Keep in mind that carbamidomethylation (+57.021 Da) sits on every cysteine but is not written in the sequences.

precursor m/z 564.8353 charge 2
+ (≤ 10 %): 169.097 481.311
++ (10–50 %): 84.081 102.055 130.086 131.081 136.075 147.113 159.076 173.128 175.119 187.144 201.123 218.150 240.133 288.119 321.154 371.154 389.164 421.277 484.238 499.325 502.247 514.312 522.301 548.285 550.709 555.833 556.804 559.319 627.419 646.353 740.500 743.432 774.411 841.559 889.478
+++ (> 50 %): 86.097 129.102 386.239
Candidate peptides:
#1 TGETIKIPAAK (confidence 99%)
Modifications: none
Chemical formula: C50H89N13O16
Calculated monoisotopic mass: 1127.6550 Da
Protein match: Bacterial DNA-binding family protein (hupB, A0A081V8L5)
Location: 65-75
Measured neutral mass: 1127.656 Da
Assigned peaks:
m/z 129.10: y1-H2O
m/z 386.24: y4
m/z 86.10: imm. L/I
m/z 84.08: imm. K-NH3
m/z 147.11: y1
m/z 159.08: b2
m/z 627.42: y6
m/z 218.15: y2
m/z 130.09: y1-NH3
m/z 288.12: b3
m/z 743.43: b7
m/z 499.33: y5
m/z 371.15: b4-H2O
m/z 514.31: y10^2+
m/z 102.06: imm. E
m/z 389.16: b4
m/z 740.50: y7
m/z 240.13: internal PAA
m/z 841.56: y8
m/z 555.83: parent-H2O^2+
m/z 484.24: b5-H2O
m/z 201.12: y2-NH3
m/z 131.08: a2
m/z 421.28: y8^2+
m/z 502.25: b5
m/z 169.10: internal PA

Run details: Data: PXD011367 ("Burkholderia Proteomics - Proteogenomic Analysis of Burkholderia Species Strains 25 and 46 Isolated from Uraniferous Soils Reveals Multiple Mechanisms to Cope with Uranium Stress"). The material is from Burkholderia sp. H5.7(2011). The sample: strain: SRS-46; genome: SAMN08567954; material: cells; treatment: uranyl nitrate; dose: 1000 µM uranium; time: 1 day; medium: 4 M medium with 0.04% yeast extract. Proteins were cut into peptides with trypsin. These spectra were measured on Q Exactive.